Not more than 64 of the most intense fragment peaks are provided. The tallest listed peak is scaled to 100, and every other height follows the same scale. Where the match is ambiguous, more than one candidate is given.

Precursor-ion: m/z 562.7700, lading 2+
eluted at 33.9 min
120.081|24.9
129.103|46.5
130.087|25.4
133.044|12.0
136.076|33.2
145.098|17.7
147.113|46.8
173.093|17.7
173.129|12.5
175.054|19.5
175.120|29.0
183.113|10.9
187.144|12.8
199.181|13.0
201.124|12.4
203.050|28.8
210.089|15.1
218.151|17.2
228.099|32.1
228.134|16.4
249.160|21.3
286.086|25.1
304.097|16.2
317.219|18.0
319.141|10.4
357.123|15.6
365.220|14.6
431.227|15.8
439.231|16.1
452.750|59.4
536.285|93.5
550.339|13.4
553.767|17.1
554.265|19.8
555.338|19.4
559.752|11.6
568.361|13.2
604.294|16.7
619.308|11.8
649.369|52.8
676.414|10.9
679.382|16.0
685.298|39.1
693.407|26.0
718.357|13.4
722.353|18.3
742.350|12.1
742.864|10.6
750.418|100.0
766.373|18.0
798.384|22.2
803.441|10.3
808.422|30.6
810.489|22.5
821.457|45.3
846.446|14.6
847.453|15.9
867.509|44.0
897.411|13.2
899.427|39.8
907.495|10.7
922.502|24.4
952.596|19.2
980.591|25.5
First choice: (+42.01)-C(+57.02)TATLGNFAK
Match confidence: 90%
Molecular formula: C48H77N13O16S
Share of listed intensity explained: 51%
Protein match: Small ribosomal subunit protein uS5 (RPS2, P15880)
Organism: Homo sapiens
Neutral mass: 1123.525 Da
Order not fixed by the main ion series: G6-N7
Fragment assignments: 120.081 imm. F; 129.103 y(1)-H2O; 130.087 y(1)-NH3; 133.044 imm. C(cam); 145.098 internal-TA-CO; 147.113 y(1); 173.093 internal-TA; 175.054 a(1); 201.124 y(2)-NH3; 203.050 b(1); 218.151 y(2); 286.086 b(2)-H2O; 304.097 b(2); 319.141 internal-GNF; 357.123 b(3)-H2O; 365.220 y(3); 452.750 y(9)-H2O 2+; 536.285 y(5); 553.767 prec-H2O 2+; 554.265 prec-NH3 2+; 649.369 y(6); 750.418 y(7); 803.441 y(8)-H2O; 821.457 y(8); 922.502 y(9)

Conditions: This one is from Homo sapiens. Spectra were acquired by HCD fragmentation.